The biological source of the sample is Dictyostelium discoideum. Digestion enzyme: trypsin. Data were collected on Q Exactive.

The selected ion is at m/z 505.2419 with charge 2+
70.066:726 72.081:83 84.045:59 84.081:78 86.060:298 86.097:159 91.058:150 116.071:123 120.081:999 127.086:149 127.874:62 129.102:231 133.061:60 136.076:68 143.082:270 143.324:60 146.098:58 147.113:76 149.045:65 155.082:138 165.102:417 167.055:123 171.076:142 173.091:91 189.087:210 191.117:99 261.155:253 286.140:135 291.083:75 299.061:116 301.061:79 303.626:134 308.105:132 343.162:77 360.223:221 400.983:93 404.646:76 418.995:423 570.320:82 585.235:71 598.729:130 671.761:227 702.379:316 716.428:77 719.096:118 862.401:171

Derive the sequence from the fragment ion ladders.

For the precursor at m/z 505.2419 in charge state 2+, the neutral mass is 1008.469 Da.

Stepping through the y ions from the C-terminus, beginning from water plus a proton (19.018):
y1 147.113: +128.095 = K
y2 261.155: +114.042 = N
y3 360.223: +99.068 = V
y(n) 702.379: +342.156 = a gap, not read here
y(n) 862.401: +160.022 = C(+57.02)
Mass difference, last y ion to MH+: 147.08 = F

What the steps support is FC(+57.02)(342.156 Da)VNK; they leave the rest open.

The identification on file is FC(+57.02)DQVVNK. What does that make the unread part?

342.156: DQV, 342.154 by calculation
The peptide's calculated mass is 1008.470 Da.

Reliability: 0.98
Ions assigned: 120.081 = immonium F, 702.379 = y6, 261.155 = y2, 129.102 = y1-18, 360.223 = y3, 862.401 = y7, 308.105 = b2, 72.081 = immonium V, 570.320 = y5-17, 84.081 = immonium K-17, 343.162 = DQV internal, 147.113 = y1, 84.045 = immonium Q-17